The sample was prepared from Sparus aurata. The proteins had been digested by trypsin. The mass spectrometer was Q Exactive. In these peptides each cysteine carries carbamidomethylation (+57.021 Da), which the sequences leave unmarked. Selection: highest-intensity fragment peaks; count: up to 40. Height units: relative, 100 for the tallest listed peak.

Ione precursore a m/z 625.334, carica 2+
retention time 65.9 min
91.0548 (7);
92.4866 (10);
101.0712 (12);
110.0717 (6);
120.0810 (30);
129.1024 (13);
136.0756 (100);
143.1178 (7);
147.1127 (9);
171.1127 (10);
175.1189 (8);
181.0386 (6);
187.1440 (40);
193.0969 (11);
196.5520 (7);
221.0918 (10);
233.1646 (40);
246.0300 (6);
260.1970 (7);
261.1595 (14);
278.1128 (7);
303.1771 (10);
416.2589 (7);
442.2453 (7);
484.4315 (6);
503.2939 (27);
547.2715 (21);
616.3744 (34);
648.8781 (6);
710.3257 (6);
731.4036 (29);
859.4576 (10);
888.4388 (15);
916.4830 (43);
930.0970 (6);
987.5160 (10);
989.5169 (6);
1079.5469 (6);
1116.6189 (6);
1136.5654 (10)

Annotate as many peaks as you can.
175.12 (y1), 303.18 (y2), 416.26 (y3), 503.29 (y4), 616.37 (y5), 731.40 (y6), 859.46 (y7), 916.48 (y8), 1079.55 (y9), 1136.57 (y10), 171.11 (b2), 143.12 (a2), 193.10 (GY-CO internal), 221.09 (GY internal), 278.11 (GYG internal), 101.07 (Imm-Q), 136.08 (Imm-Y)

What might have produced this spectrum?
#1 LGYGQDLSLQR, probable